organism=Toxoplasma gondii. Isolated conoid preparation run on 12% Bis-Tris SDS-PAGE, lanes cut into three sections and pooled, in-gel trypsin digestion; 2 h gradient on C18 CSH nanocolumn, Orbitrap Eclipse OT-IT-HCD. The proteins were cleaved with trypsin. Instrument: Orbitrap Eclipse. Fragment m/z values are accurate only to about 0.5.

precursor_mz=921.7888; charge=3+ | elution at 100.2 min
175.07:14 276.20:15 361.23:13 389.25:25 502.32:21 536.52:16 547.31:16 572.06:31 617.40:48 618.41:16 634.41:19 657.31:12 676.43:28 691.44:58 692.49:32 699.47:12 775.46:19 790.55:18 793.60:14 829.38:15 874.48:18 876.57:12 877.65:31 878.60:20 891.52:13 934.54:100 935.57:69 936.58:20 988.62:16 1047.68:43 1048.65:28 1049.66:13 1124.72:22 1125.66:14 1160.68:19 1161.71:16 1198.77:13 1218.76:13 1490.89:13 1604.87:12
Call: M[Oxidation]QLLDPC[Carbamidomethyl]GGTALGDTGLLGSVGSSVWR
Match confidence: firm
Mass error: +2.8 ppm
Backbone bonds with an ion: 15 of 26
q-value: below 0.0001
Taxon: Toxoplasma gondii
Order not shown by the fragments: M1-Q2, P6-C7, T10-L12, G13-L17, S24-W26
Peak identities:
175.07 → y1
276.20 → b2
361.23 → y2 or a3
389.25 → b3
502.32 → b4
547.31 → y4
617.40 → b5
618.41 → b5 isotope
634.41 → y5
691.44 → y6
692.49 → y6 isotope
790.55 → y7
793.60 → b16-H2O++ or y16-H2O++
874.48 → b7
877.65 → y8
878.60 → y8 isotope
934.54 → y9
935.57 → y9 isotope
988.62 → b9
1047.68 → y10
1048.65 → y10 isotope
1160.68 → y11 or b11
1490.89 → y15